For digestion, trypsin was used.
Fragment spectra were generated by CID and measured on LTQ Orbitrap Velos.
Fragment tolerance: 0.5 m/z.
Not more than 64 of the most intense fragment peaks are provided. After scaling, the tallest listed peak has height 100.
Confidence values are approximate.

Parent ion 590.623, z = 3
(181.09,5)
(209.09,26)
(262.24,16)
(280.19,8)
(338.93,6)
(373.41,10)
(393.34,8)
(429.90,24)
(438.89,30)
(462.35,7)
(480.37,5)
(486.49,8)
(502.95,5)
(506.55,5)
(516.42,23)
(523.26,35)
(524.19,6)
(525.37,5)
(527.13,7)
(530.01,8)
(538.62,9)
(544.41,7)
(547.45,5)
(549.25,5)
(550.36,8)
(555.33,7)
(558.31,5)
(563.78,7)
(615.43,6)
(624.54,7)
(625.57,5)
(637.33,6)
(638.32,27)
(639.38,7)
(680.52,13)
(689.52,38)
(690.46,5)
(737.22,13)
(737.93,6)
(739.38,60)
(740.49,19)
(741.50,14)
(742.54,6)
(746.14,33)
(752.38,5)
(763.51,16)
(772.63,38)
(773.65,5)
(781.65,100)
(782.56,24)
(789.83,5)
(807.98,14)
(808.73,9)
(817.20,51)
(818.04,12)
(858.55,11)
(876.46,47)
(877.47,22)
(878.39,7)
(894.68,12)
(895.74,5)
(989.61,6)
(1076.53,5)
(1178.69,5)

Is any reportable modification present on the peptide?
Yes, list carbamidomethylation on C14.

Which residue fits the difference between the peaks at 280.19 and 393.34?
Gap 113.15: leucine or isoleucine (L/I), residue mass 113.08.

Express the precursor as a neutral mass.
Computed: 1768.847 Da. Method: (m/z − 1.00728) × 3.

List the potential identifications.
1) HAAISLTSLHTDSC[+57.0215]TR (firm, 99%)

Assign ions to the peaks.
781.65 y14++; 739.38 y6+; 817.20 y15++; 876.46 y7+; 772.63 y14-H2O++; 689.52 y12++; 523.26 y4+; 746.14 y13++; 438.89 y7++ or b9-H2O++; 638.32 y5+; 209.09 b2+; 516.42 b10++; 877.47 y7+ iso1; 740.49 y6+ iso1; 763.51 b8-H2O+; 262.24 b3-H2O+ or y4++; 807.98 y15-H2O++; 680.52 y12-H2O++; 894.68 b9+; 538.62 y9++; 393.34 b4+; 280.19 b3+; 639.38 y5+ iso1; 462.35 b5-H2O+; 624.54 b12++; 615.43 b12-H2O++; 989.61 y8+; 524.19 y4+ iso1; 895.74 b9+ iso1; 1076.53 y9+; 181.09 a2+; 480.37 b5+

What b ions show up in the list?
b2, b3, b4, b5, b9, b10 and b12.

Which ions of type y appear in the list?
y4, y5, y6, y7, y8, y9, y12, y13, y14 and y15.

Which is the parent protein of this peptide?
WD repeat domain 64 (A0A4X1TGH0), residues 812 to 827; the same sequence is also encoded elsewhere (other genes: 8).

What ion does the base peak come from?
At m/z 781.65: y14++, corresponding to the last 14 residues (AISLTSLHTDSCTR), charge 2+.